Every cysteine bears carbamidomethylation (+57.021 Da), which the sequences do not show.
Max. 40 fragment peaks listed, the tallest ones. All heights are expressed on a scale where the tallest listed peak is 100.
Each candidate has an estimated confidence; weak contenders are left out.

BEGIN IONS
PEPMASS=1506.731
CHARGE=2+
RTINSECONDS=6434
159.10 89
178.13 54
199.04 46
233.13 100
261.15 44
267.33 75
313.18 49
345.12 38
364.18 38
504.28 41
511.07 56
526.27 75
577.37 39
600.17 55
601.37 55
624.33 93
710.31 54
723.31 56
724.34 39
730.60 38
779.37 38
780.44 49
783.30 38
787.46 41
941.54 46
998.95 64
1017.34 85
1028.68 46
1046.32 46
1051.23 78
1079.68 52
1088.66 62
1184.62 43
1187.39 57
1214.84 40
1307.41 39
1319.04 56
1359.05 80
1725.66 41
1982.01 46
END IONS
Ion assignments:
m/z 624.33: y5
m/z 723.31: y6
m/z 601.37: b6
m/z 941.54: y8
m/z 1028.68: y9
m/z 261.15: y2
m/z 730.60: b7
Match: LLGGLM[+15.9949]EADVNEEGVQEALSFAVSEFNK (confidence 0.90)
Elemental formula: C131H206N32O47S | Monoisotopic mass: 3011.4434 Da | Backbone bonds with an ion: 7 of 27 | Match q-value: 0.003 | Measured neutral mass: 3011.447 Da | Residues whose order the peaks leave open: L1-M6, A8-L19, F21-A22, S24-F26, N27-K28

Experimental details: Digested with trypsin. Fragmentation type: HCD. Fragment m/z values are accurate only to about 0.5.